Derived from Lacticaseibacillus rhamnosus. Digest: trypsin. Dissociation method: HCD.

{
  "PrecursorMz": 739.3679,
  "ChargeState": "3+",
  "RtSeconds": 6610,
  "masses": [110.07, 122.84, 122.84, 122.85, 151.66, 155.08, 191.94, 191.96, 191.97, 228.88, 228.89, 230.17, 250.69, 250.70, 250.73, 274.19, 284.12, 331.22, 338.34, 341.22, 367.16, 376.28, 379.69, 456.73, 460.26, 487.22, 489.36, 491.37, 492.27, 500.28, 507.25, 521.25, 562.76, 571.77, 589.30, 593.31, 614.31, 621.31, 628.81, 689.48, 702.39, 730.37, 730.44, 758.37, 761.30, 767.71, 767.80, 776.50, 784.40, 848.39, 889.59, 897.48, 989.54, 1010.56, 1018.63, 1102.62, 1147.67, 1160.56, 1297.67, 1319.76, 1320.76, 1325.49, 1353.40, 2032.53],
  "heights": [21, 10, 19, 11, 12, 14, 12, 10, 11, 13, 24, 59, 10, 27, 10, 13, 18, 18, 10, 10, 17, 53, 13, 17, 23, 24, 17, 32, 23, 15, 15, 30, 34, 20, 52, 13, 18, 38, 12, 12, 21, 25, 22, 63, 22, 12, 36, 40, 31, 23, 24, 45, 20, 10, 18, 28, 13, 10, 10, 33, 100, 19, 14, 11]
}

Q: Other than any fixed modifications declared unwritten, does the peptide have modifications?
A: Yes, it carries a TMT 6/10/11-plex tag on the N-terminus and oxidation on M13.

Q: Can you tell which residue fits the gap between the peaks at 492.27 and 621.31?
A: Measured gap 129.04 versus residue mass 129.04: a match to glutamate (E).

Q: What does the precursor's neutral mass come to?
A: First m/z − 1.00728, then × 3: 2215.082 Da.

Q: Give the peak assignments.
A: 110.07 [immonium H]; 230.17 [tag ion]; 274.19 [y2]; 284.12 [int. PGE]; 379.69 [b4²⁺]; 456.73 [b6²⁺]; 492.27 [b2]; 500.28 [y4]; 521.25 [b7²⁺]; 562.76 [b8-H2O²⁺]; 571.77 [b8²⁺]; 593.31 [a3]; 621.31 [b3]; 730.37 [a4]; 758.37 [b4]; 784.40 [y7-CH4SO]; 848.39 [y7]; 897.48 [y8-CH4SO]; 1010.56 [y9-CH4SO]; 1297.67 [y12-CH4SO]

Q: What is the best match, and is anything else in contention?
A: (tmt)-FDEHPGETIISNM(ox)PEVR
Certainty: very high, 99%
Close rivals: -

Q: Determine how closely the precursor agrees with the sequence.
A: We calculate m/z 739.3667, so the error is +1.6 ppm.

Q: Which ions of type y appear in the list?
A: y2, y4 and y7.

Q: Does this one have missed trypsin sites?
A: Missed cleavages: none.

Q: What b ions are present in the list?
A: b2, b3, b4, b6, b7 and b8.